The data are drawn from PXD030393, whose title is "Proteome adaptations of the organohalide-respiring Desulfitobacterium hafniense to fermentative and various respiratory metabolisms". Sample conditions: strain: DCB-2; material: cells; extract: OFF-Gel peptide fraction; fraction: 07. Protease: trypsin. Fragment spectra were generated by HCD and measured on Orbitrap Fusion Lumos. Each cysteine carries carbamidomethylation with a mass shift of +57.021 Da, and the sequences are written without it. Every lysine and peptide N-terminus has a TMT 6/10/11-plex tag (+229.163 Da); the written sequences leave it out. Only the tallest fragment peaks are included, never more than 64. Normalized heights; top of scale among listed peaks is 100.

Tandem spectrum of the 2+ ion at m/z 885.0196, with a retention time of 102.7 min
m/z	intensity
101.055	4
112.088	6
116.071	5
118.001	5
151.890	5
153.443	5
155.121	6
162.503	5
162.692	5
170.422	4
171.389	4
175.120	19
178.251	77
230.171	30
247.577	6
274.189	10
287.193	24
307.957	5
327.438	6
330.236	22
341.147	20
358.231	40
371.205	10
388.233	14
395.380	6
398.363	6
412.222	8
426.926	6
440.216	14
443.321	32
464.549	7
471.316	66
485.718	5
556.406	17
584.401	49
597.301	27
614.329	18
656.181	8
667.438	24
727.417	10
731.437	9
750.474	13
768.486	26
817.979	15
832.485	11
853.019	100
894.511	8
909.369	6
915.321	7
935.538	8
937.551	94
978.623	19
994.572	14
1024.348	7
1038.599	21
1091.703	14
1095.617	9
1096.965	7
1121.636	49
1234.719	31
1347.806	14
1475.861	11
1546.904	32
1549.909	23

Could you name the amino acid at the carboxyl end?
Arginine, written R.

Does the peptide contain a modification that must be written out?
Yes, this peptide has oxidation on M5.

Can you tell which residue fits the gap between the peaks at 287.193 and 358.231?
The interval measures 71.038 and matches alanine (A), residue mass 71.037.

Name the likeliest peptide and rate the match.
GALLM[+15.9949]TPLLPENVR
Confidence: very high

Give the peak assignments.
175.120 y1 | 274.189 y2 | 388.233 y3 | 614.329 y5 | 727.417 y6 | 937.551 y8 | 1038.599 y9 | 287.193 b1 | 358.231 b2 | 471.316 b3 | 584.401 b4 | 731.437 b5 | 832.485 b6 | 371.205 y3-NH3 | 597.301 y5-NH3 | 1121.636 y10-CH4SO | 1234.719 y11-CH4SO | 1347.806 y12-CH4SO | 667.438 b5-CH4SO | 768.486 b6-CH4SO | 978.623 b8-CH4SO | 1091.703 b9-CH4SO | 330.236 a2 | 443.321 a3 | 556.406 a4 | 853.019 p-CH4SO++ | 341.147 int PEN | 440.216 int PENV | 112.088 immonium R-NH3 | 230.171 cleaved tag